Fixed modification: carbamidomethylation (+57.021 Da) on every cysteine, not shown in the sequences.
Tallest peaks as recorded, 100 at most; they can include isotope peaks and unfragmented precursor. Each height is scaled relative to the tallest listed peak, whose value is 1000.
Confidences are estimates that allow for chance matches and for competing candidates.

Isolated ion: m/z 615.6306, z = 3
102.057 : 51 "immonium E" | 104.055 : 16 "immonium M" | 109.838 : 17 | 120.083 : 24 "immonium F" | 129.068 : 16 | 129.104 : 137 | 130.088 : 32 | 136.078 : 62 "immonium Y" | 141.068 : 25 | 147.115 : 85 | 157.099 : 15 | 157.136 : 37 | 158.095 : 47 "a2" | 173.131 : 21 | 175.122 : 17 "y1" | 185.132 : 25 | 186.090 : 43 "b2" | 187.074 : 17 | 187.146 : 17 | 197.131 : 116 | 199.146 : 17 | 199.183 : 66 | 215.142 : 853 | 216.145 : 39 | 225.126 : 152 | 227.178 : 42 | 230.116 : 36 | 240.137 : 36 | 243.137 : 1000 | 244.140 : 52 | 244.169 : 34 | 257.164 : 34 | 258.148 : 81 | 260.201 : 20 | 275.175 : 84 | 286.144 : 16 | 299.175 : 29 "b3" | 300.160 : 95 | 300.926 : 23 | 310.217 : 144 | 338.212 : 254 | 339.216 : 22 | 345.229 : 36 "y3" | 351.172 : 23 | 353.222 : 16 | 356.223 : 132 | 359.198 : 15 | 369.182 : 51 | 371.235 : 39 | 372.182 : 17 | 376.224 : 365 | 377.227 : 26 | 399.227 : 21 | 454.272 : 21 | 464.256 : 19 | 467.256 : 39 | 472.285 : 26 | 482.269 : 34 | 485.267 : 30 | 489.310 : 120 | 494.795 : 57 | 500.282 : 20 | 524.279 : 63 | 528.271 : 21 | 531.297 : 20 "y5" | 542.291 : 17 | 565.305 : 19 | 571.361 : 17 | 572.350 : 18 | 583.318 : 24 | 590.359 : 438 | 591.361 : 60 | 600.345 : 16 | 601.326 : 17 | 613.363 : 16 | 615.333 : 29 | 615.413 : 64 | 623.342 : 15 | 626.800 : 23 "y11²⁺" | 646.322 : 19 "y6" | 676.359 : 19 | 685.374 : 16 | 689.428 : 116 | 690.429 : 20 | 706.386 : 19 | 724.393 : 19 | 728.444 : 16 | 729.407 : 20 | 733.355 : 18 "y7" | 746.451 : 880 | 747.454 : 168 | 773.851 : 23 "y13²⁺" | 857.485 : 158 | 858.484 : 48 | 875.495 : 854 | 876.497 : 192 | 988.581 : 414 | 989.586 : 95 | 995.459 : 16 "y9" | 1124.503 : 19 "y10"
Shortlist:
1) NAIYMKEDFSDADGLR (0.90)
Modifications: none
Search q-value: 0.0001
Probably co-isolated: ELIEGVTITQK (2+), giving y1 147.115, b2 243.137, y2 275.175, b3 356.223, y3 376.224, b4 485.267, y4 489.310, b5 542.291, y5 590.359, y6 689.428, y7 746.451, y8 875.495, y9 988.581

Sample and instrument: Recorded for this sample: material: bacterial cells; medium: meat simulation medium; time: exponential growth phase. Protein cleavage by trypsin. Spectra were acquired by HCD fragmentation; the instrument was Q Exactive HF-X.